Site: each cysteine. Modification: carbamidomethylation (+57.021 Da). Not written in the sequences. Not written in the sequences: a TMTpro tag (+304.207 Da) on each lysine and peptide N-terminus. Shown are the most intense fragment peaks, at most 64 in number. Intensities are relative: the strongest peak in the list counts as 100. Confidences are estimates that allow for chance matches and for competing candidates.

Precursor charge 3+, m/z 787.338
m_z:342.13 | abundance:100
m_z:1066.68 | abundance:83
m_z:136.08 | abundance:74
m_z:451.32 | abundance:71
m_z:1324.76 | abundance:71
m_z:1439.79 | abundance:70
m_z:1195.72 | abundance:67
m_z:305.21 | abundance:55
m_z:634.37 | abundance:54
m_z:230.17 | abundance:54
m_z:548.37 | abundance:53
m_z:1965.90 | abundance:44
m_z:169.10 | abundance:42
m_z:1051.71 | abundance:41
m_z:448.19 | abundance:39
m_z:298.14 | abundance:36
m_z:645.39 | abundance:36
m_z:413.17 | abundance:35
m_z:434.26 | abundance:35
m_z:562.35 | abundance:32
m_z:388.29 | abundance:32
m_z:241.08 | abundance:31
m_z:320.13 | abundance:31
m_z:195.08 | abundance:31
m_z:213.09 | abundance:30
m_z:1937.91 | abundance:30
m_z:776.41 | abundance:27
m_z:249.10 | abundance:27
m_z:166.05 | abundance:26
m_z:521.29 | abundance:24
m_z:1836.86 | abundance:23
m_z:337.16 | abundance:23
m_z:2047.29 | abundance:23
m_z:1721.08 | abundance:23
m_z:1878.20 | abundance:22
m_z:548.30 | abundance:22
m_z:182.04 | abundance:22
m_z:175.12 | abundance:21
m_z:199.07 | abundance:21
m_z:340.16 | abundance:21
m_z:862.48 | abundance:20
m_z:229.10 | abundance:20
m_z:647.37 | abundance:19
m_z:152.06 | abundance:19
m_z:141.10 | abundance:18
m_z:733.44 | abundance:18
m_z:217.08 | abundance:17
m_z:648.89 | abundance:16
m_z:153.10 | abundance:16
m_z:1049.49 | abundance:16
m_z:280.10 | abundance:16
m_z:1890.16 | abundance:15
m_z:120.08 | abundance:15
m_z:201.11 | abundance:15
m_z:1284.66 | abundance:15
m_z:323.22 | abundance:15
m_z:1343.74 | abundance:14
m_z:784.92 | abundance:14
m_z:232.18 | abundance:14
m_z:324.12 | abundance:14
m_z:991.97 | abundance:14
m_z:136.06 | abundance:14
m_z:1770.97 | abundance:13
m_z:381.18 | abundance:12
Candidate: ESLKEEDES(+79.97)DDDNM(+15.99) (almost certain, 99%)
Chemical formula: C79[13C]14H149N18[15N]4O44PS
Calculated monoisotopic mass: 2358.9907 Da
Share of listed intensity explained: 28%
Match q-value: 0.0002
From protein: Proteasome subunit alpha type-3 (Psma3, O70435)
Location: 242-255
Neutral mass: 2358.992 Da
Residues whose order the peaks leave open: S9-D12
Peak annotations:
166.05: y1
280.10: y2
434.26: b1
521.29: b2
634.37: b3
1066.68: b4
1195.72: b5
1324.76: b6
1439.79: b7
784.92: b8++
776.41: b8-NH3++
991.97: b12-H3PO4++
305.21: intact tag

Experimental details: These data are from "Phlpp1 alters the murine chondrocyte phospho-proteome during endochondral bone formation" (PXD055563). The specimen is from Mus musculus. The sample: material: chondrocytes; extract: phosphopeptide enriched (Fe-NTA); fraction: 09. The peptides come from proteins digested with trypsin. Spectrometer: Orbitrap Fusion Lumos.